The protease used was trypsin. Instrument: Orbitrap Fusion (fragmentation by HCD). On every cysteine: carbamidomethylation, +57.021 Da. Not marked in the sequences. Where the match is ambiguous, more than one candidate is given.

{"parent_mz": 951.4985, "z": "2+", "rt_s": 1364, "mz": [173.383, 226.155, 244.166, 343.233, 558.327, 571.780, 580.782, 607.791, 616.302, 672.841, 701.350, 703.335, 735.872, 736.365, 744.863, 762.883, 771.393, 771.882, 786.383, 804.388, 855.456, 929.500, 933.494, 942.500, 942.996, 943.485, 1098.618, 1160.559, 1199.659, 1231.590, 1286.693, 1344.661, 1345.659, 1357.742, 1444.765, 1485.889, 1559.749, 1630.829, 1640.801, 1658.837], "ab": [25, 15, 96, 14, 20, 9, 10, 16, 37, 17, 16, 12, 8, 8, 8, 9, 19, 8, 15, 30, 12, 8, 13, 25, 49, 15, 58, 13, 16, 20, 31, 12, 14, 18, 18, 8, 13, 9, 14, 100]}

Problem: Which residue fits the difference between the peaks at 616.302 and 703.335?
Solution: The residue matching the gap of 87.033 is serine (S), residue mass 87.032.

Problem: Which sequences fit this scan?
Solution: KSNQSASTPTSAALGSAVPK
Confidence: 0.99

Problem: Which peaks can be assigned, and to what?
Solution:
y2 244.166
y3 343.233
y6 558.327
y12 1098.618
y13 1199.659
y14 1286.693
y15 1357.742
y16 1444.765
b6 616.302
b7 703.335
b8 804.388
b12 1160.559
b12²⁺ 580.782
b13 1231.590
b14 1344.661
b14²⁺ 672.841
b15²⁺ 701.350
b16²⁺ 744.863
b17 1559.749
b18 1658.837
y2-H2O 226.155
b8-H2O 786.383
b12-H2O²⁺ 571.780
b13-NH3²⁺ 607.791
b16-H2O²⁺ 735.872
b16-NH3²⁺ 736.365
b17-H2O²⁺ 771.393
b17-NH3²⁺ 771.882
b18-H2O 1640.801
a18 1630.829
parent-H2O²⁺ 942.500
parent-NH3²⁺ 942.996
b14 iso1 1345.659

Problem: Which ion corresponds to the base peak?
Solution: The identity of the m/z 1658.837 peak is b18: the first 18 residues (KSNQSASTPTSAALGSAV), charge 1+.

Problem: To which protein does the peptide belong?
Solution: DUF929 domain-containing protein (FEAC_12650, A0A0D8FV04), residues 34 to 53.

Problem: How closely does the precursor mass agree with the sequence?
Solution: A theoretical m/z of 951.5000 puts the error at -1.6 ppm.